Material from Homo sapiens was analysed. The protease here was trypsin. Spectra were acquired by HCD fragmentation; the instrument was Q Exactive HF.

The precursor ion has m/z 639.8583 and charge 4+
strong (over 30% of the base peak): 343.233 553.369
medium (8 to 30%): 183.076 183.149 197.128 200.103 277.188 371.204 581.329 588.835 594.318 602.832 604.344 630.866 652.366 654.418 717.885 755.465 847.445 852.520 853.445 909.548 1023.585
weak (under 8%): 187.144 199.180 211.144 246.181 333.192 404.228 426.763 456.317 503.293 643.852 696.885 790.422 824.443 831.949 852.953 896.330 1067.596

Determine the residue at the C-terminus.
Lysine, symbol K.

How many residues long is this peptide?
23 residues long.

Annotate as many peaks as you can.
246.181,y2
343.233,y3
456.317,y4
553.369,y5
277.188,y5 2+
654.418,y6
755.465,y7
852.520,y8
426.763,y8 2+
909.548,y9
1023.585,y10
200.103,b2
371.204,b3
1067.596,b9
602.832,b10 2+
652.366,b11 2+
717.885,b12 2+
824.443,b14 2+
852.953,b15 2+
503.293,y10-H2O 2+
183.076,b2-NH3
594.318,b10-NH3 2+
643.852,b11-NH3 2+
183.149,internal PI-CO
197.128,internal PV
211.144,internal PI

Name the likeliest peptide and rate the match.
AQK[Carbamyl]LLHYLGHVMVNGPTTPIPVK (highly likely)

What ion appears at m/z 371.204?
m/z 371.204 is labelled b3, which refers to the first 3 residues (AQK), charge 1+.